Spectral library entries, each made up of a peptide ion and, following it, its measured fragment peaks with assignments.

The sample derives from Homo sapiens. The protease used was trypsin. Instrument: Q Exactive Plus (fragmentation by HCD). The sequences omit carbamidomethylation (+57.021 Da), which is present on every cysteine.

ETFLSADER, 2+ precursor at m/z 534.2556
BEGIN PEAKS
102.055[0.13] a1
104.053[0.09]
110.071[0.15]
120.081[0.95] imm. F
129.102[0.48]
130.086[0.09]
136.076[0.08]
140.071[0.16]
143.118[0.05]
147.113[0.18]
157.134[0.06]
158.081[0.07]
175.119[0.33] y1
183.113[0.05] LS-H2O internal
185.092[0.15]
187.090[0.07]
195.076[0.09]
201.123[0.09] LS internal
203.102[0.12] a2
213.087[0.29] b2-H2O
217.136[0.09]
221.128[0.07]
227.065[0.05]
231.097[0.10] b2
233.165[0.16] FL-CO internal
235.093[0.05]
246.181[0.07]
260.197[0.09]
261.159[0.04] FL internal
286.152[0.05] y2-H2O
304.161[0.93] y2
314.150[0.09]
342.145[0.09]
360.154[0.18] b3-H2O
419.188[0.08] y3
490.225[0.17] y4
577.257[1.00] y5
645.339[0.05]
690.341[0.43] y6
837.409[0.33] y7
END PEAKS
Probability: 0.99

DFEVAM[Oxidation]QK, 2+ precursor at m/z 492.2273
BEGIN PEAKS
101.071[0.07] imm. Q
102.055[0.11] imm. E
110.072[0.11]
120.081[0.50] imm. F
129.066[0.05]
129.102[0.40] y1-H2O
130.086[0.11] y1-NH3
136.076[0.17]
143.118[0.07]
147.113[0.17] y1
158.092[0.05]
175.086[0.09]
175.119[0.25]
177.102[0.10]
183.113[0.06]
187.144[0.20]
199.071[0.06]
201.123[0.06]
217.099[0.05]
235.107[1.00] a2
244.165[0.12]
258.144[0.10] y2-NH3
263.103[0.23] b2
275.171[0.08] y2
288.202[0.06]
392.145[0.07] b3
418.206[0.05]
422.206[0.08] y3
429.246[0.12] y4-CH4SO
519.254[0.09]
520.256[0.09]
528.313[0.12] y5-CH4SO
592.315[0.16] y5
639.349[0.06]
657.356[0.16] y6-CH4SO
666.321[0.09]
667.323[0.16]
703.345[0.06] y6-H2O
721.356[0.13] y6
778.352[0.06]
END PEAKS
Probability: 0.99

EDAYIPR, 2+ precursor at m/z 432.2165
BEGIN PEAKS
101.071[0.29]
102.055[0.15] a1
116.071[0.13]
120.081[0.16]
129.066[0.09]
129.102[0.68]
130.086[0.30]
136.076[0.96] imm. Y
143.118[0.10]
147.113[0.43]
173.128[0.67]
175.119[0.48] y1
181.061[0.09]
187.144[1.00]
197.128[0.19]
199.071[0.13]
200.103[0.11]
201.123[0.20]
211.144[0.25]
215.139[0.24]
227.066[0.11] b2-H2O
244.165[0.13]
245.077[0.09] b2
249.159[0.12]
255.145[0.14] y2-NH3
272.171[0.57] y2
294.181[0.23]
298.103[0.09] b3-H2O
308.196[0.21]
315.129[0.11]
333.192[0.22]
385.255[0.30] y3
409.211[0.12]
548.322[0.23] y4
608.304[0.22]
619.359[0.18] y5
622.320[0.16]
623.315[0.13]
649.329[0.37]
662.340[0.25]
END PEAKS
Probability: 0.99

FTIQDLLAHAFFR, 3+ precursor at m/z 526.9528
BEGIN PEAKS
101.071[0.08] imm. Q
110.071[0.16] imm. H
120.081[1.00] imm. F
129.102[0.08]
131.118[0.08]
159.092[0.06]
175.119[0.17] y1
176.107[0.35]
187.144[0.16]
209.103[0.06] AH internal
221.128[0.27] a2
225.122[0.07]
227.726[0.06]
231.112[0.11] b2-H2O
244.092[0.16] QD internal
249.122[0.10] b2
339.178[0.09] y5^2
357.177[0.19] IQD internal
374.698[0.05] y6^2
401.289[0.09]
467.838[0.15]
469.251[0.07] y3
470.259[0.08] IQDL internal
481.838[0.09]
514.367[0.06]
540.216[0.05]
540.286[0.23] y4
600.314[0.05] y10-H2O^2
600.813[0.16] y10-NH3^2
601.397[0.24]
609.821[0.06]
661.327[0.06]
677.349[0.31] y5
748.388[0.43] y6
754.388[0.08]
861.470[0.28] y7
952.082[0.06]
974.548[0.09] y8
1089.572[0.14] y9
1217.646[0.06] y10
END PEAKS
Probability: 0.99